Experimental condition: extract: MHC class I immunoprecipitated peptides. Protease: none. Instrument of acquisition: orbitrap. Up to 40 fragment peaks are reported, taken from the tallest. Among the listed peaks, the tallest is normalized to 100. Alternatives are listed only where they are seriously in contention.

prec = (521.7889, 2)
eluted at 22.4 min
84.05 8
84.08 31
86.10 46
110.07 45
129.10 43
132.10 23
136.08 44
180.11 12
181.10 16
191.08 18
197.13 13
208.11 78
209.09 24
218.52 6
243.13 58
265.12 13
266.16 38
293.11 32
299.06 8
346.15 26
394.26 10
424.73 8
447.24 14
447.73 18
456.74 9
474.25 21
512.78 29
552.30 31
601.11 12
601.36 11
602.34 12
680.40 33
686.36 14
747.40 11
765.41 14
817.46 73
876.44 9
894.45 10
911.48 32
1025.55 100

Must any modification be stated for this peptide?
No modifications to list.

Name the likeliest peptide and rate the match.
1. QPHKKYEL - 99%

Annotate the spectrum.
84.05 -> imm E-H2O, 84.08 -> imm K-NH3, 86.10 -> imm L/I, 110.07 -> imm H, 132.10 -> y1, 136.08 -> imm Y, 208.11 -> b2-H2O, 209.09 -> b2-NH3, 243.13 -> y2-H2O, 265.12 -> int. YE-CO, 266.16 -> int. HK, 293.11 -> int. YE, 346.15 -> b3-NH3, 394.26 -> int. HKK, 447.24 -> b7-H2O^2, 447.73 -> b7-NH3^2, 474.25 -> b4-NH3, 512.78 -> parent-H2O^2, 552.30 -> y4, 601.36 -> b5-H2O, 602.34 -> b5-NH3, 680.40 -> y5, 765.41 -> b6-NH3, 817.46 -> y6, 894.45 -> b7-NH3, 911.48 -> b7

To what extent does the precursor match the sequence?
Calculation gives m/z 521.7876, hence an error of +2.4 ppm.

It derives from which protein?
Tyrosine-protein kinase ABL2 (ABL2, P42684), residues 678 to 685.